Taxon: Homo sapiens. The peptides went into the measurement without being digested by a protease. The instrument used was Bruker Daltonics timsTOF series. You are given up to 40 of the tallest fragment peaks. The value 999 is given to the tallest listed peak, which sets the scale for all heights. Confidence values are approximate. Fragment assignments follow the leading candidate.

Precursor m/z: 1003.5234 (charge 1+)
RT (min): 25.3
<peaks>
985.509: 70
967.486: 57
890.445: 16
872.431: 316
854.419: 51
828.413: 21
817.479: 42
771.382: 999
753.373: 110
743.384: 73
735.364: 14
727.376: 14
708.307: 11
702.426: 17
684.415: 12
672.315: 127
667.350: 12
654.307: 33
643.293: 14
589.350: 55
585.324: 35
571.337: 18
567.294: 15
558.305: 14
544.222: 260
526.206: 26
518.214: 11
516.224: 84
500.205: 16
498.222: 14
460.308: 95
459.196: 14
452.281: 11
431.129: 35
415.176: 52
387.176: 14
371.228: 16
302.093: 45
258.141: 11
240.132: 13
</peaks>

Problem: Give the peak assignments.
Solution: 460.308 y4+, 589.350 y5+, 702.426 y6+, 302.093 b3+, 415.176 b4+, 544.222 b5+, 672.315 b6+, 771.382 b7+, 872.431 b8+, 571.337 y5-H2O+, 684.415 y6-H2O+, 526.206 b5-H2O+, 654.307 b6-H2O+, 753.373 b7-H2O+, 854.419 b8-H2O+, 516.224 a5+, 743.384 a7+, 985.509 parent-H2O+, 240.132 int. EK-H2O, 258.141 int. EK, 371.228 int. LEK

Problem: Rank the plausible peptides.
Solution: GEDLEKVTL
Conf.: 99%